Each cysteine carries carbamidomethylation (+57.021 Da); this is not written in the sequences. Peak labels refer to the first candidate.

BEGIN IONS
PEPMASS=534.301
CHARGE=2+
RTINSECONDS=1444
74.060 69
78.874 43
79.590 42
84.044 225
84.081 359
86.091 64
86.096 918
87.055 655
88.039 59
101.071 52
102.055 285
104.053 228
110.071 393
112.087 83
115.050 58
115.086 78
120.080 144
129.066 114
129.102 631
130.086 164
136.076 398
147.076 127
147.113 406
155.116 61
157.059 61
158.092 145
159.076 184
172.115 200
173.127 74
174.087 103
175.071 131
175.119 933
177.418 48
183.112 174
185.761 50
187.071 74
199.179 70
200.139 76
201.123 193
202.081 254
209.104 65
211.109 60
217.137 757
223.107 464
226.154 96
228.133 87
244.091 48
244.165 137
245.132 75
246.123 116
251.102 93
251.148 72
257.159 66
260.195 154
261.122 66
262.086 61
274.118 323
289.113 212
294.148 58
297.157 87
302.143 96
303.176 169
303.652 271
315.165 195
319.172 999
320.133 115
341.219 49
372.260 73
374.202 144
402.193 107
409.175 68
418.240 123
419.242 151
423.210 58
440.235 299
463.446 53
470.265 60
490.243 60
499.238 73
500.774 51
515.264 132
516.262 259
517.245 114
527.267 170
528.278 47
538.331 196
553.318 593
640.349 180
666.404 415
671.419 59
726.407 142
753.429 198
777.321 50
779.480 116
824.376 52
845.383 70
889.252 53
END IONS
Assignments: 175.119 y1, 86.096 immonium L/I, 87.055 a1, 553.318 y4, 666.404 y5, 110.071 immonium H, 440.235 y3, 202.081 b2, 84.044 immonium Q-NH3, 289.113 b3, 303.176 y2, 158.092 y1-NH3, 374.202 a4, 779.480 y6, 402.193 b4, 174.087 a2, 112.087 immonium R-NH3, 261.122 a3, 423.210 y3-NH3, 101.071 immonium Q
Peptide call: NSSLIIHQR
ID confidence: low
Also possible: NSILLSHQR (very low)
More than one peptide fits the precursor and some of the fragments.
Measured neutral mass: 1066.587 Da

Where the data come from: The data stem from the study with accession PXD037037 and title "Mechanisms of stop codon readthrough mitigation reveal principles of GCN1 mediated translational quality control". The study's record names Caenorhabditis elegans and Homo sapiens. Proteins were subjected to digestion with trypsin. Instrument: Q Exactive HF; fragmentation: HCD.